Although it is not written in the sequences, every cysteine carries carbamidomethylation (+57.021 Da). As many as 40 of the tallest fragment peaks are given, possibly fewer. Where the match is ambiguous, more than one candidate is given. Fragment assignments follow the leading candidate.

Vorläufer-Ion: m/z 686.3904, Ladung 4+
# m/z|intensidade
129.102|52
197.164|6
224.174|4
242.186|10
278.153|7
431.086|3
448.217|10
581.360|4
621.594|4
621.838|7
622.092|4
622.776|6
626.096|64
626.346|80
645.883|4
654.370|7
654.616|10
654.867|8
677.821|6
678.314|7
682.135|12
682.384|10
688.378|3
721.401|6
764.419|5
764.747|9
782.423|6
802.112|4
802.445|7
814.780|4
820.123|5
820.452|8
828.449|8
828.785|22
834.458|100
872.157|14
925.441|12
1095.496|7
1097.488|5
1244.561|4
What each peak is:
y21 3+: 834.46
y21 4+ iso1: 626.35
y21 4+: 626.10
y22 3+: 872.16
precursor-NH3 4+: 682.14
b2: 242.19
y22 4+ iso1: 654.62
precursor-NH3 4+ iso1: 682.38
y19 3+ iso1: 764.75
y22 4+ iso2: 654.87
y20 3+ iso1: 802.45
y22 4+: 654.37
y18 3+: 721.40
b14-H2O 2+: 782.42
y19 3+: 764.42
y20 3+: 802.11
b2-H2O: 224.17
b5: 581.36
y10 2+: 645.88
y17 3+: 688.38
Peptide: KLPLEVTTRPSTEEPVRRPQRPR (0.90)
Theoretical neutral mass: 2741.5413 Da; Explained intensity: 66%; Protein's organism: Homo sapiens; Neutral mass: 2741.532 Da

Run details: The material is from Homo sapiens. Digestion was done with trypsin. For these spectra the fragmentation method was HCD.